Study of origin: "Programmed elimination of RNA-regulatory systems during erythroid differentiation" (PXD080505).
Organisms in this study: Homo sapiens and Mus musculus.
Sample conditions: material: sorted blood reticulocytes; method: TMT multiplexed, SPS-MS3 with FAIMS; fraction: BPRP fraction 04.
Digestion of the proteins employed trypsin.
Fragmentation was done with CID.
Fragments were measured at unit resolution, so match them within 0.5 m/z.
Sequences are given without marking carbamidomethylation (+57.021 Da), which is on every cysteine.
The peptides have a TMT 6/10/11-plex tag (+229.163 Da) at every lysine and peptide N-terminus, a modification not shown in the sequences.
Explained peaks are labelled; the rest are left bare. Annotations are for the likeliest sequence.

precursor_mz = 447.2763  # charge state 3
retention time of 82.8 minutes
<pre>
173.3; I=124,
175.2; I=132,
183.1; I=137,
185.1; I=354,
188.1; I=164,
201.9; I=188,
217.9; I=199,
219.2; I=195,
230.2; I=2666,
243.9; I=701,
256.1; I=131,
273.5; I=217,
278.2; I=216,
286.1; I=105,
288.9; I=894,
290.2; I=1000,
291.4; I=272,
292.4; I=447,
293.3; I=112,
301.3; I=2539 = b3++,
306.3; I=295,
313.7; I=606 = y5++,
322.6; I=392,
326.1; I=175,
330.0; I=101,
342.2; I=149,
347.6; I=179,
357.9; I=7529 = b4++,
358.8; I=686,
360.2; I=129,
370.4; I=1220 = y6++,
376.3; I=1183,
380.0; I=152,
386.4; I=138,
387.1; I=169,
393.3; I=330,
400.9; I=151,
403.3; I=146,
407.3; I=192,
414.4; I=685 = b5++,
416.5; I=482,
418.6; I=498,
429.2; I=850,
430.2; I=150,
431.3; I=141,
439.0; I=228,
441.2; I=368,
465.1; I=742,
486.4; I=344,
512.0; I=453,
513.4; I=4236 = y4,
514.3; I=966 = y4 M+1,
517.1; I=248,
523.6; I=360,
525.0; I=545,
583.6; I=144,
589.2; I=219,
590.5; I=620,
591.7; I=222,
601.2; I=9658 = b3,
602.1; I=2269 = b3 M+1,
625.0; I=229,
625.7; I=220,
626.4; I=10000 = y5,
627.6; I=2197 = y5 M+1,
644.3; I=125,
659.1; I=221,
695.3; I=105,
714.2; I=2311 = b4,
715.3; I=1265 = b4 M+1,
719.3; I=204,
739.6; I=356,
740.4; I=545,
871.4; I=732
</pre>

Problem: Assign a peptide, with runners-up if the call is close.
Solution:
1) EIEIIPLQR (98%)

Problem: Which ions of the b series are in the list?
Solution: b3, b4 and b5.